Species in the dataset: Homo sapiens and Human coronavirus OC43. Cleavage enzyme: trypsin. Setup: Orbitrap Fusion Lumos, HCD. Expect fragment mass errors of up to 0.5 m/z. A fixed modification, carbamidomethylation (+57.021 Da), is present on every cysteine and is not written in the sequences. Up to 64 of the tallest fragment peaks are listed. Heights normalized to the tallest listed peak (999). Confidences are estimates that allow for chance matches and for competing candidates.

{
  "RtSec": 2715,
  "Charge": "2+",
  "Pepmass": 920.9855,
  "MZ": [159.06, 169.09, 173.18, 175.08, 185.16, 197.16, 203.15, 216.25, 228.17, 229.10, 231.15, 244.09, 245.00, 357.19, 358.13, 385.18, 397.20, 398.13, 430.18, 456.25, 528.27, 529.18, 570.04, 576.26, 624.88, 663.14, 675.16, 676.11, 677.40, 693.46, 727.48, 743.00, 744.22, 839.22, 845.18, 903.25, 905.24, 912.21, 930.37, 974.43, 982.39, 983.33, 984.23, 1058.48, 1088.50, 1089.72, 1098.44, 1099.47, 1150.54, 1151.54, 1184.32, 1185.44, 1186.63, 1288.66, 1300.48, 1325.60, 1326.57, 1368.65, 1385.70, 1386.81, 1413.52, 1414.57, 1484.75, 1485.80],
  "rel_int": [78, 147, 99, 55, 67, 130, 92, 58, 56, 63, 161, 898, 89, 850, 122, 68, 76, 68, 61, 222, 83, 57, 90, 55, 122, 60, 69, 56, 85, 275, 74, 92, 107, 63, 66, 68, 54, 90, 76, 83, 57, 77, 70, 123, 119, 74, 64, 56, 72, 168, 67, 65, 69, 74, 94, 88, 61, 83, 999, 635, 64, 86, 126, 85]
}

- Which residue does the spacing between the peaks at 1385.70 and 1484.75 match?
  A gap of 99.05 fits valine (V), residue mass 99.07.

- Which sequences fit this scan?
  1. DQIVPSLNTESSNPVLK - 99%

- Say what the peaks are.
  b2 244.09, b3 357.19, b3 iso1 358.13, b4 or y4 456.25, y13++ 693.46, y7-NH3 727.48, y14++ 743.00, y7 744.22, prec-H2O++ 912.21, y9 974.43, y10 1088.50, y12 1288.66, y13-NH3 or b13-NH3 1368.65, y13 1385.70, y13 iso1 1386.81, y14 1484.75, y14 iso1 1485.80

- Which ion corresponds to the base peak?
  That's y13 at m/z 1385.70, in other words the last 13 residues (PSLNTESSNPVLK), charge 1+.

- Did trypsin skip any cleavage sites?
  No.